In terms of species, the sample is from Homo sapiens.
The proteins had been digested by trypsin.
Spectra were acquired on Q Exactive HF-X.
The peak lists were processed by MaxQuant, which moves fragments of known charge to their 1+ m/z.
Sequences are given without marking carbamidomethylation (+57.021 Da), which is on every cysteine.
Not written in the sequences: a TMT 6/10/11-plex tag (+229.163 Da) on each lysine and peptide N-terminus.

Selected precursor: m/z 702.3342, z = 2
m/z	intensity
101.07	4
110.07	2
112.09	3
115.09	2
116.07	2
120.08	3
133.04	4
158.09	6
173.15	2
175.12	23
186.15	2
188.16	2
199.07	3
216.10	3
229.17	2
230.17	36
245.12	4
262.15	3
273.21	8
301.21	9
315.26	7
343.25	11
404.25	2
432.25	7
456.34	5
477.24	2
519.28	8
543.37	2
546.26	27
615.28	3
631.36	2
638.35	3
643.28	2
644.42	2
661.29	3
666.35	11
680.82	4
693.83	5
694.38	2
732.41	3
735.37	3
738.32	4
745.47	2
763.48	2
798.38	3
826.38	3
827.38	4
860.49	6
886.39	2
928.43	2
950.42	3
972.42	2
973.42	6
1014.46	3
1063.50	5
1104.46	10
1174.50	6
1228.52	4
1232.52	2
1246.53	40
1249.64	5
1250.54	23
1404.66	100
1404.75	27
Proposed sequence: AMSFCTSQSR (firm, 99%)
Modifications: only the fixed ones
Chemical formula: C54[13C]4H95N16[15N]O19S2
Mass error: +0.2 ppm
From protein: Alpha-2-macroglobulin-like protein 1 (A2ML1, A8K2U0)
Protein's organism: Homo sapiens
Neutral mass: 1402.654 Da
Stretches of unproven order: none
Explained peaks:
imm Q	101.07
imm R-NH3	112.09
imm F	120.08
imm C(cam)	133.04
y1-NH3	158.09
y1	175.12
cleaved tag	230.17
y2-NH3	245.12
y2	262.15
a1	273.21
b1	301.21
a2	404.25
b2	432.25
y4	477.24
b3	519.28
a4	638.35
b4	666.35
y6	738.32
a5	798.38
b5	826.38
y8	972.42
b7	1014.46